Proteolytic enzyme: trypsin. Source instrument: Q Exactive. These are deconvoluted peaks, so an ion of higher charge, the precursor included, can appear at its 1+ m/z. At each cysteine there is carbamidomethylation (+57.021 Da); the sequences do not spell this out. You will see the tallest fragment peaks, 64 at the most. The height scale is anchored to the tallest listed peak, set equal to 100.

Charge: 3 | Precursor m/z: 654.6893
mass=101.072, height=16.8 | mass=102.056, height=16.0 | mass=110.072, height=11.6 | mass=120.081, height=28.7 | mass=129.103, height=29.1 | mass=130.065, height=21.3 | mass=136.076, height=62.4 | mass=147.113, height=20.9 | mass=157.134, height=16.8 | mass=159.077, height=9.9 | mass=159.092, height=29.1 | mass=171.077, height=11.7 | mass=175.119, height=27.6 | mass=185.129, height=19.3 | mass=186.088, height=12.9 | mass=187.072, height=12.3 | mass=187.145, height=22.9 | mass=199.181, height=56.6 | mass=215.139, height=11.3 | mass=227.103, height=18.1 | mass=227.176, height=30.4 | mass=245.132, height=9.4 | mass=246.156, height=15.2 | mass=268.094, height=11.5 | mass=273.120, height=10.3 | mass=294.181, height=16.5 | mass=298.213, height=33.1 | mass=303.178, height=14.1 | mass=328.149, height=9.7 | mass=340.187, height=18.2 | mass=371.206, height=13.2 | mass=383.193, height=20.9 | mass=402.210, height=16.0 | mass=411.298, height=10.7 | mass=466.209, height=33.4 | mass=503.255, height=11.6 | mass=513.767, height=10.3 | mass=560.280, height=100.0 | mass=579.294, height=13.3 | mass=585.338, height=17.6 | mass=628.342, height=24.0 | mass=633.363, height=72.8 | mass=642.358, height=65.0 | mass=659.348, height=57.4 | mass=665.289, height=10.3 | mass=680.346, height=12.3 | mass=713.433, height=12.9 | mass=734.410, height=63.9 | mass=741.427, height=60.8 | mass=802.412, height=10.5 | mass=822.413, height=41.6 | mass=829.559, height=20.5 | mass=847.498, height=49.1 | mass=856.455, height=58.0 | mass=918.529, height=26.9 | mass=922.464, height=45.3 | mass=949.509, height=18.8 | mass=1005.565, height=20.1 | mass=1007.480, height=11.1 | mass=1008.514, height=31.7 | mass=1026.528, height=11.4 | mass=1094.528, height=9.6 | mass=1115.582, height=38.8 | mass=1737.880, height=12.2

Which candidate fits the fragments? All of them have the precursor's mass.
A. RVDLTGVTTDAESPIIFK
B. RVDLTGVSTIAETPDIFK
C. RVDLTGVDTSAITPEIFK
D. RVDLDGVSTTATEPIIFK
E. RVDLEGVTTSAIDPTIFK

Option C. b and y ions matched in the spectrum: 6 for A, 6 for B, 13 for C, 6 for D and 3 for E.

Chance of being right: 99%
Annotation: 102.056: imm. E, 120.081: imm. F, 129.103: y1-18, 147.113: y1, 294.181: y2, 328.149: internal TPE, 340.187: internal PEI, 371.206: b3, 513.767: b10-18(2+), 585.338: b5, 633.363: y5, 642.358: b6, 713.433: a7, 734.410: y6, 741.427: b7, 847.498: y7, 856.455: b8, 918.529: y8, 1005.565: y9, 1026.528: b10-18, 1115.582: b11